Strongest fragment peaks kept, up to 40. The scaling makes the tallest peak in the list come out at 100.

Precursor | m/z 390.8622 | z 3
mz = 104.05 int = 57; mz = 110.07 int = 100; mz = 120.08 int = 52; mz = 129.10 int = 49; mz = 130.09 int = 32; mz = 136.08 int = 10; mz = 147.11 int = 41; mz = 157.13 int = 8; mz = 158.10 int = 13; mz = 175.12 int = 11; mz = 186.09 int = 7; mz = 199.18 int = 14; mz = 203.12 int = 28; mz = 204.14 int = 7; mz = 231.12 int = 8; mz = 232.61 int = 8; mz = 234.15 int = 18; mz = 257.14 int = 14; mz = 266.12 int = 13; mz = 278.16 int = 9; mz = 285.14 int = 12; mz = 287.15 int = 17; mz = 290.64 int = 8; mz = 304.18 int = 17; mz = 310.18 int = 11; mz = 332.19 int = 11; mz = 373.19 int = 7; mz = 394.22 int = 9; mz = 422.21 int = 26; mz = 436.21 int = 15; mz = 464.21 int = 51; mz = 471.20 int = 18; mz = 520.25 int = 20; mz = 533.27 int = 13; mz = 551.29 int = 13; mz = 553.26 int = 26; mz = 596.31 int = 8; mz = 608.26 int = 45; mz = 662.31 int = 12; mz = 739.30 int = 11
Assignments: {"y1": 147.11, "y2": 234.15, "b2": 285.14, "b4": 471.20, "b5": 608.26, "b6": 739.30, "y1-H2O": 129.10, "y1-NH3": 130.09, "a2": 257.14, "internal MV-CO": 203.12, "internal MV": 231.12, "immonium M": 104.05, "immonium H": 110.07, "immonium F": 120.08}
Assignment: HFGEHMVVSK (0.99)
Mods: none; Calculated monoisotopic mass: 1169.5652 Da; Precursor mass error: -0.3 ppm; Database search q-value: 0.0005; Organism: Rattus norvegicus; Order not fixed by the main ion series: H1-F2, G3-E4

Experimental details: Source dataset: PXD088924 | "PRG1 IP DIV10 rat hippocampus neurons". Organism of origin: Rattus norvegicus. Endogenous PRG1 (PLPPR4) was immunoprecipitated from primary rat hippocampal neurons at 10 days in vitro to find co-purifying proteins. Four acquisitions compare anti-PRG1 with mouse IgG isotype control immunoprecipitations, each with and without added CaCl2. Sample conditions: material: primary hippocampal neurons, immunoprecipitate; time: 10 days in vitro. Protein digestion was performed with trypsin. Note that the instrument was Q Exactive HF-X. Fragment peaks have been charge-reduced to 1+ wherever their charge could be determined.